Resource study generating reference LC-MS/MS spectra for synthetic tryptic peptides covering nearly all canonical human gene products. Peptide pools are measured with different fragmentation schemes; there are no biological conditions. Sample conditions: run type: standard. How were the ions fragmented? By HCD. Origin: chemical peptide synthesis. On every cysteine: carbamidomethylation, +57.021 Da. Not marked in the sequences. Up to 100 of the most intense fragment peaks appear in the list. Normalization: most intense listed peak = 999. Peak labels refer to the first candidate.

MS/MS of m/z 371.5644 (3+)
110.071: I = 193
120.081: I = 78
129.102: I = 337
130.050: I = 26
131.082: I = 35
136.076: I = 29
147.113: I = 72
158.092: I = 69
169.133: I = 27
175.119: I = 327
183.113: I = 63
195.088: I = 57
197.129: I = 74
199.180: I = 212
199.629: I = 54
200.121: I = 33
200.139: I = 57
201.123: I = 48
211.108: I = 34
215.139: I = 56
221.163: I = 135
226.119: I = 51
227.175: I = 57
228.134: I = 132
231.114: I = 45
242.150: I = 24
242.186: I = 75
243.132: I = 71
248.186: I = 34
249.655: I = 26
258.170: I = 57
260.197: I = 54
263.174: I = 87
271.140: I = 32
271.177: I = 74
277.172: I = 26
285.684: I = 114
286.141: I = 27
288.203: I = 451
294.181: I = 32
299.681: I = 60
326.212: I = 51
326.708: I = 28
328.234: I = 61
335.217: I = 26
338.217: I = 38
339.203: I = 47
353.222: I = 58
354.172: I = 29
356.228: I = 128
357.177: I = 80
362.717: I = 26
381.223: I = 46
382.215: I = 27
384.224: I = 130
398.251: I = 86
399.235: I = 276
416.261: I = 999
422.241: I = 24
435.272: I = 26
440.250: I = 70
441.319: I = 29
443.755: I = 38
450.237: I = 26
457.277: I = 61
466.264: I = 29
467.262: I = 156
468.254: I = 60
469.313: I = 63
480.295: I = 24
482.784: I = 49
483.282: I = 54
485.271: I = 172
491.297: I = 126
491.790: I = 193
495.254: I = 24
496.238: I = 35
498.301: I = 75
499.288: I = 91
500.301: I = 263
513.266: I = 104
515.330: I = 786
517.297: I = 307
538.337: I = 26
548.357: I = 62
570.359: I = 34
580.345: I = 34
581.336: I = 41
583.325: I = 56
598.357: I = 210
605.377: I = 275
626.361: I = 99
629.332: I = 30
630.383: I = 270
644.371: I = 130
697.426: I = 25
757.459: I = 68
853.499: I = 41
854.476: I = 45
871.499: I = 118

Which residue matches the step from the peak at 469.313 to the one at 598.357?
The peaks are 129.044 apart, matching glutamate (E) with residue mass 129.043.

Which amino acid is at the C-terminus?
That is arginine (R).

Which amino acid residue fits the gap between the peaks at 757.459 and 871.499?
Peak-to-peak difference 114.040; matches asparagine (N), residue mass 114.043.

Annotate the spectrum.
{"175.119": "y1 +R", "288.203": "y2 +L", "416.261": "y3 +Q", "515.330": "y4 +V", "258.170": "y4++", "644.371": "y5 +E", "757.459": "y6 +L", "871.499": "y7 +N", "500.301": "y8++ +K", "242.186": "b2 +IK", "356.228": "b3 +N", "469.313": "b4 +L", "598.357": "b5 +E", "299.681": "b5++", "697.426": "b6 +V", "158.092": "y1-NH3", "271.177": "y2-NH3", "398.251": "y3-H2O", "399.235": "y3-NH3", "200.121": "y3-NH3++", "498.301": "y4-NH3", "249.655": "y4-NH3++", "626.361": "y5-H2O", "854.476": "y7-NH3", "491.297": "y8-H2O++", "491.790": "y8-NH3++", "338.217": "b3-H2O", "339.203": "b3-NH3", "580.345": "b5-H2O", "328.234": "a3", "441.319": "a4", "570.359": "a5", "200.139": "internal NL-CO", "215.139": "internal LE-CO", "228.134": "internal NL", "242.150": "internal QL", "243.132": "internal LE", "357.177": "internal NLE", "485.271": "internal KNLE"}

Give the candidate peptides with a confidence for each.
IKNLEVQLR
Confidence in the match: near certain

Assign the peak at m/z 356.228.
m/z 356.228 corresponds to b3, i.e. the first 3 residues (IKN), charge 1+.

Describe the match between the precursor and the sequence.
Compared with the calculated m/z (371.5644), the error amounts to 0.0 ppm.